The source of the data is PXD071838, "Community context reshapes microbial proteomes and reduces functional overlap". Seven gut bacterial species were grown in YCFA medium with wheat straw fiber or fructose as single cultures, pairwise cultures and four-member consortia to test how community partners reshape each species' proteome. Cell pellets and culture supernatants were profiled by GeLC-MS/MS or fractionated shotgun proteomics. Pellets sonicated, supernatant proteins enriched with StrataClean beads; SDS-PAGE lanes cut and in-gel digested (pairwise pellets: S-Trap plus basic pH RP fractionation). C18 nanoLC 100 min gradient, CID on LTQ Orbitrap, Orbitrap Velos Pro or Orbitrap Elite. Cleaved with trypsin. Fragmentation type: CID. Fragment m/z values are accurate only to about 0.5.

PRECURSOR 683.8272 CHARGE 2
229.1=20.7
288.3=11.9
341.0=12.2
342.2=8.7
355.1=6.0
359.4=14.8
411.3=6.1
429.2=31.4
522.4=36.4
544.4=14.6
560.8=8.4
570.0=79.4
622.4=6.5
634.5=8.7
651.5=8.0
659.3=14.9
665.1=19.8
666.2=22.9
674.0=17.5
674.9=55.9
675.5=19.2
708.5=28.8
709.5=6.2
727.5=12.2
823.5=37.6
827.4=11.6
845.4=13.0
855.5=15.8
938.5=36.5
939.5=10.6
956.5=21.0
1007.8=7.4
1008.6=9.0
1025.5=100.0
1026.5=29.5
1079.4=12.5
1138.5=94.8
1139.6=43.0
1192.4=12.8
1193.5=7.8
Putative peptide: VELSDDGEYALR
Est. probability: 99%
PTMs: none
Molecular formula: C58H91N15O23
Precursor error: -1.0 ppm
Cleavages seen: 10 of 11
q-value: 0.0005
Measured neutral mass: 1365.640 Da
Residues the ladder does not order: V1-E2
Interpreted peaks: 229.1: b2, 288.3: y2, 355.1: y6++, 359.4: y3, 411.3: b4-H2O, 429.2: b4, 522.4: y4, 544.4: b5, 560.8: y10-H2O++, 570.0: y10++, 634.5: y11++ or y5-NH3, 651.5: y5, 659.3: b6, 674.9: precursor-H2O++, 708.5: y6, 709.5: y6 M+1, 823.5: y7, 827.4: b8-H2O, 845.4: b8, 938.5: y8, 939.5: y8 M+1, 1008.6: b9, 1025.5: y9, 1026.5: y9 M+1, 1079.4: b10, 1138.5: y10, 1139.6: y10 M+1, 1192.4: b11, 1193.5: b11 M+1